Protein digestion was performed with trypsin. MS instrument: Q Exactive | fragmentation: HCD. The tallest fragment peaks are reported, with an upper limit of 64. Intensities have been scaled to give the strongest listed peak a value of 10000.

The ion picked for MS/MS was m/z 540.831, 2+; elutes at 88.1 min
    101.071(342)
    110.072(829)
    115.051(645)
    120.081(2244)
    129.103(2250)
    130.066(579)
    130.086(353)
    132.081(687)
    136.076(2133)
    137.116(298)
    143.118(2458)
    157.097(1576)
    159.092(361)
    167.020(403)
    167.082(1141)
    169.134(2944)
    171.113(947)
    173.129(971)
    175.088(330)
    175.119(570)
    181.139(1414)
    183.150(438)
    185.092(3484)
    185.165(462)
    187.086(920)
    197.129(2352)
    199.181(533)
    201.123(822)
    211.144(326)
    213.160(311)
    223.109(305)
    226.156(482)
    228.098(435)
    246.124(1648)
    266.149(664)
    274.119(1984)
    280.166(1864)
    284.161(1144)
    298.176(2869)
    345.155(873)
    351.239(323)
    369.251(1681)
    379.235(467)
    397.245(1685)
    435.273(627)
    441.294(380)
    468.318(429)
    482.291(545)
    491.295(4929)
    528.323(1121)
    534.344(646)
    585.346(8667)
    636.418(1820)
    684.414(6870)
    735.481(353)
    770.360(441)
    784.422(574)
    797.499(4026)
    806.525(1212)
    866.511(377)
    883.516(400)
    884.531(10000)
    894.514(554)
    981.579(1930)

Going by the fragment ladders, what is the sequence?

The neutral mass calculated from the precursor m/z 540.831 and charge 2+ is 1079.647 Da.

y ladder as read from the C-terminus, with water plus a proton (19.018) as the base:
y1 181.139: +162.121 = R(+6.02)
y3 441.294: +260.155 = a gap that fits F + L/I (order open)
y4 528.323: +87.029 = S
y5 585.346: +57.023 = G
y6 684.414: +99.068 = V
y7 797.499: +113.085 = L/I
y8 884.531: +87.032 = S
y9 981.579: +97.048 = P
The whole peptide (MH+) lies 99.08 above the last y ion, matching V

The b ladder begins at 1.007 (a proton) and is read from the N-terminus:
b2 197.129: +196.122 = a gap that fits P + V (order open)
b3 284.161: +87.032 = S
b4 397.245: +113.084 = L/I

The steps fix VPSLVGS{260.155}R[Label:13C(6)], where a mass stands for residues that they leave open. I and L are not distinguished.

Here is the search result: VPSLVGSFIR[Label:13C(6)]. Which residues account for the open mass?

260.155 = FI (calculated 260.152)
The whole peptide comes to 1079.643 Da, against 1079.647 measured.

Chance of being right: 0.99
Assignments: 120.081 (immonium F), 129.103 (internal-VG-CO), 157.097 (internal-VG), 167.082 (internal-PS-H2O), 169.134 (a2), 173.129 (internal-SL-CO), 181.139 (y1), 185.092 (internal-PS), 185.165 (internal-LV-CO), 197.129 (b2), 201.123 (internal-SL), 213.160 (internal-LV), 266.149 (b3-H2O), 280.166 (internal-PSL-H2O), 284.161 (b3), 298.176 (internal-PSL), 369.251 (a4), 379.235 (b4-H2O), 397.245 (b4), 441.294 (y3), 482.291 (y9-H2O++), 491.295 (y9++), 528.323 (y4), 585.346 (y5), 684.414 (y6), 797.499 (y7), 884.531 (y8), 981.579 (y9)